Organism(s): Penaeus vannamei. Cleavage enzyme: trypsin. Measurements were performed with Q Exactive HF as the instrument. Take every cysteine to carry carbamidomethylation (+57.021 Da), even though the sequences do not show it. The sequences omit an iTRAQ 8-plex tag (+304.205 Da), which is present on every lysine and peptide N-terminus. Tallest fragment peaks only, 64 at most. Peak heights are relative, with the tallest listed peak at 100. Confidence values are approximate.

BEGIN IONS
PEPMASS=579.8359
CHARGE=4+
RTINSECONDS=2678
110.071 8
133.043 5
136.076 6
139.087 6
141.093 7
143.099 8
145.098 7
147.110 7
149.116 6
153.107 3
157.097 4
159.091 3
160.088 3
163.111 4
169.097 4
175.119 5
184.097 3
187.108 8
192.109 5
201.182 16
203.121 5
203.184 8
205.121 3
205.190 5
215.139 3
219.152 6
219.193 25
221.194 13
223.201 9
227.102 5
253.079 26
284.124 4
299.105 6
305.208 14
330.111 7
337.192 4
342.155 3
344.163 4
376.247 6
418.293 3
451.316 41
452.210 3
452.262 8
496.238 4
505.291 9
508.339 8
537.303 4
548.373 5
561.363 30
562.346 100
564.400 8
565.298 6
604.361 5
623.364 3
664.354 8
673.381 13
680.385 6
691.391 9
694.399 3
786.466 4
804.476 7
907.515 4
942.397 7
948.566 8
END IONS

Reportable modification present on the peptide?
No.

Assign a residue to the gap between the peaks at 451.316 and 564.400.
They sit 113.084 apart, and that matches leucine or isoleucine (L/I) (residue mass 113.084).

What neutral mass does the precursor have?
Neutral mass: 2315.314 Da; formula: (m/z − 1.00728) × 4.

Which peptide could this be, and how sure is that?
AEVSLPAGPELPSAEIK
Assignment confidence: 99%

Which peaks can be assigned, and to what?
m/z 376.247: b1
m/z 451.316: y1
m/z 505.291: b2
m/z 564.400: y2
m/z 604.361: b3
m/z 673.381: b4-H2O
m/z 691.391: b4
m/z 786.466: b5-H2O
m/z 804.476: b5
m/z 948.566: y6

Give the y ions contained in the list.
y1, y2 and y6.

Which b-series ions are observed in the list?
b1, b2, b3, b4 and b5.

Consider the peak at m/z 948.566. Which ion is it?
What appears at m/z 948.566 is y6, namely the last 6 residues (PSAEIK), charge 1+.